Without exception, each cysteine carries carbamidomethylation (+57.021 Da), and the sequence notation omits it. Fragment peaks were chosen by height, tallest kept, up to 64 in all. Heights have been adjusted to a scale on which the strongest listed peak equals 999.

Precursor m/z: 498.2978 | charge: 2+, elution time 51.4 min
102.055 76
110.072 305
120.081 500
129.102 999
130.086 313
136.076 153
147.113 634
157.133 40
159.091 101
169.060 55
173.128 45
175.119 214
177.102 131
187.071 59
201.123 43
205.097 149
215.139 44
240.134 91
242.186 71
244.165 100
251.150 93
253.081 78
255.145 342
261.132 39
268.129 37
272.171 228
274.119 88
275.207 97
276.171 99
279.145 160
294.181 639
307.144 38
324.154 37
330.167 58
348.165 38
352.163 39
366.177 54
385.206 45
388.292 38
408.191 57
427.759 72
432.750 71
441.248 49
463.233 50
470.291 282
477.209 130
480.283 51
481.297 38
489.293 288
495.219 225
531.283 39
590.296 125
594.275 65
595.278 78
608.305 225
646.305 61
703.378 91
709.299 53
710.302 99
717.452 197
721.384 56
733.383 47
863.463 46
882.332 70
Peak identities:
147.113 → y1 +K
275.207 → y2 +K
388.292 → y3 +L
717.452 → y6 +SEI
427.759 → y7++ +H
279.145 → b2 +(fo)-IH
366.177 → b3 +S
495.219 → b4 +E
608.305 → b5 +I
721.384 → b6 +L
129.102 → y1-H2O
130.086 → y1-NH3
261.132 → b2-H2O
348.165 → b3-H2O
477.209 → b4-H2O
590.296 → b5-H2O
703.378 → b6-H2O
251.150 → a2
489.293 → precursor-H2O++
330.167 → internal-SEI
102.055 → imm E
110.072 → imm H
Sequence: (fo)-IHSEILKK
Match probability: 0.90
Modifications: formylation on the N-terminus
Calculated mass: 994.5811 Da
Matched intensity: 48%
Bonds covered: 7 of 7
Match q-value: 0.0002
Stretches of unproven order: none

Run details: Derived from Mus musculus. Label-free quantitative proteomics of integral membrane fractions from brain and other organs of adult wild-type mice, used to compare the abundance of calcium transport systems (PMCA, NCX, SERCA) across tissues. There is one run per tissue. Experimental condition: genotype: wild type; material: skeletal muscle; extract: integral membrane fraction (carbonate-extracted); time: adult. The peptides come from proteins digested with trypsin.